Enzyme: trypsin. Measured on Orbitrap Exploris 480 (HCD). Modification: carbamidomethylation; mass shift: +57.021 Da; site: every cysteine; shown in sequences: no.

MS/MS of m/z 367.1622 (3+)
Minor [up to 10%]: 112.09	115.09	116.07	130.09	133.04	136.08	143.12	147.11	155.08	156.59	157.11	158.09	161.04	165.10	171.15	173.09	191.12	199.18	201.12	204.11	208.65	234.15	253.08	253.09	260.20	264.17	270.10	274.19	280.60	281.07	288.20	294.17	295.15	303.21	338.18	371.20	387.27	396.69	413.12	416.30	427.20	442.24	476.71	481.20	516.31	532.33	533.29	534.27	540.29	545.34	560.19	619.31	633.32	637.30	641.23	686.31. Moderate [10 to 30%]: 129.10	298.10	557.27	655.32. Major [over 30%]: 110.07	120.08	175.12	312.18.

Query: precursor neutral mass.
First m/z − 1.00728, then × 3: 1098.465 Da.

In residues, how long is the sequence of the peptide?
8 residues in total.

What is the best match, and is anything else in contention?
FCHDIDHR [firm]

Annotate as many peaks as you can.
120.08 imm. F, 312.18 y2, 110.07 imm. H, 175.12 y1, 655.32 y5, 298.10 int CH, 253.09 int HD, 396.69 y6^2, 427.20 y3, 481.20 int HDID, 413.12 int CHD, 540.29 y4, 133.04 imm. C(cam), 560.19 b4, 112.09 imm. R-NH3, 158.09 y1-NH3, 156.59 y2^2, 294.17 y2-H2O, 476.71 y7^2, 270.10 int CH-CO, 295.15 y2-NH3, 637.30 y5-H2O, 157.11 y1-H2O, 280.60 b4^2